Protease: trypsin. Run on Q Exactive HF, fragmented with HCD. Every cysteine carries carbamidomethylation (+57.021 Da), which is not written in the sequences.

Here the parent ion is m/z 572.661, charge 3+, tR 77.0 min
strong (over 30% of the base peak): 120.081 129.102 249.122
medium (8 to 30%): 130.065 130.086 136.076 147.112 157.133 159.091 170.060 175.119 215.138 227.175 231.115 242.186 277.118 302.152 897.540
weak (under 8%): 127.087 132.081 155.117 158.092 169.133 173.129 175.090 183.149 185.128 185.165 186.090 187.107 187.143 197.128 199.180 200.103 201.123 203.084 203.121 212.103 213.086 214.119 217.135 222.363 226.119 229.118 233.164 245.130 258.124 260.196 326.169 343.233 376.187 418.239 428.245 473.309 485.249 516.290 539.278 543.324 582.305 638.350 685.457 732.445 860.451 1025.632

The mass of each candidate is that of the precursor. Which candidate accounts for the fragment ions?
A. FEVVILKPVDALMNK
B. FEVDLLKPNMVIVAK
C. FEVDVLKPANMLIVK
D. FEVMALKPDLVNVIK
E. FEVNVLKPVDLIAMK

D, FEVMALKPDLVNVIK. Matched b and y ions by option: 4 for A, 3 for B, 3 for C, 9 for D and 3 for E.

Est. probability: 99%
Assignments:
| m/z | ion |
|---|---|
| 120.08 | Imm-F |
| 129.10 | y1-H2O |
| 130.09 | y1-NH3 |
| 147.11 | y1 |
| 242.19 | y2-H2O |
| 249.12 | a2 |
| 260.20 | y2 |
| 277.12 | b2 |
| 302.15 | VMA internal |
| 326.17 | PDL internal |
| 343.23 | y6++ |
| 376.19 | b3 |
| 473.31 | y4 |
| 539.28 | PDLVN internal |
| 638.35 | PDLVNV internal |
| 685.46 | y6 |
| 897.54 | y8 |
| 1025.63 | y9 |